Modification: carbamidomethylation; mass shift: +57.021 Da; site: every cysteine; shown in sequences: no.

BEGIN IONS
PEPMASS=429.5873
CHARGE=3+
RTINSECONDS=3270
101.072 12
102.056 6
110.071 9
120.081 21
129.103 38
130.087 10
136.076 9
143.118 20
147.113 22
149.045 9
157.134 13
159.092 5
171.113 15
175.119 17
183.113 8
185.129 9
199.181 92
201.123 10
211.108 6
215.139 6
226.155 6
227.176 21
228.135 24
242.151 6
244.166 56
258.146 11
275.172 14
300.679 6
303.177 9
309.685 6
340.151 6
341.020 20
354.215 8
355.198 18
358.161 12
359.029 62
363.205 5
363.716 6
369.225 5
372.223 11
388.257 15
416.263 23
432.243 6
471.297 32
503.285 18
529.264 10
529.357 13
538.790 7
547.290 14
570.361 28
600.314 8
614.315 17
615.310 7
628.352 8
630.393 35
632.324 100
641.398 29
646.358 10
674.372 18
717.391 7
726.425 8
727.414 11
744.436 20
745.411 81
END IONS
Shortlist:
1. FKSPSVAVVQPK: 0.99
Mods: none; Share of listed intensity explained: 30%; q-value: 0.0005; From protein: Electrogenic aspartate/glutamate antiporter SLC25A12, mitochondrial (SLC25A12, O75746); Organism: Homo sapiens; Measured neutral mass: 1285.740 Da; Order taken from the database: F1-S3, P4-S5
Annotated peaks: 101.072 -> immonium Q, 120.081 -> immonium F, 129.103 -> y1-H2O, 130.087 -> y1-NH3, 147.113 -> y1, 226.155 -> y2-H2O, 244.166 -> y2, 258.146 -> internal-SVA, 354.215 -> y3-H2O, 355.198 -> y3-NH3, 363.205 -> b3, 372.223 -> y3, 471.297 -> y4, 547.290 -> b5, 570.361 -> y5, 628.352 -> b6-H2O, 641.398 -> y6, 646.358 -> b6, 717.391 -> b7

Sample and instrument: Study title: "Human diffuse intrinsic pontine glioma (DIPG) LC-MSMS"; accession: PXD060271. Taxon: Homo sapiens. Experimental condition: material: cells; extract: anti-Flag immunoprecipitation. The sample was digested using trypsin. MS instrument: Q Exactive HF | fragmentation: HCD.